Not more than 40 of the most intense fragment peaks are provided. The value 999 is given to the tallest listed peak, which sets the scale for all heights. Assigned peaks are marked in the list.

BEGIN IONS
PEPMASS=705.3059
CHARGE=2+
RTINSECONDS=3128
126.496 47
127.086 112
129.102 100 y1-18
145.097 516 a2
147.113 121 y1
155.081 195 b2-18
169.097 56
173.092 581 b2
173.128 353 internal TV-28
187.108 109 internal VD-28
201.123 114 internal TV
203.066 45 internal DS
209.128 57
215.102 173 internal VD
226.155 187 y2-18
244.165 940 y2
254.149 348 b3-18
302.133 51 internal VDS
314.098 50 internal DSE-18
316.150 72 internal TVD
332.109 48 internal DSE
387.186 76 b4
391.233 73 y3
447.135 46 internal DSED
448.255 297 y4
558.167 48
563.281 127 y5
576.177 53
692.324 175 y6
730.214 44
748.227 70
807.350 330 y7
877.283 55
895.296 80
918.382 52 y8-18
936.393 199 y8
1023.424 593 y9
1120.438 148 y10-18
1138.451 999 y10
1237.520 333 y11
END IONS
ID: ATVDSEDEDGFPK
Estimated confidence: 0.99
Share of listed intensity explained: 92%
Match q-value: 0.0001
Observed mass: 1408.597 Da

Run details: organism=Marchantia polymorpha. Digestion of the proteins employed trypsin. Recorded with HCD fragmentation (instrument: Orbitrap Exploris 480).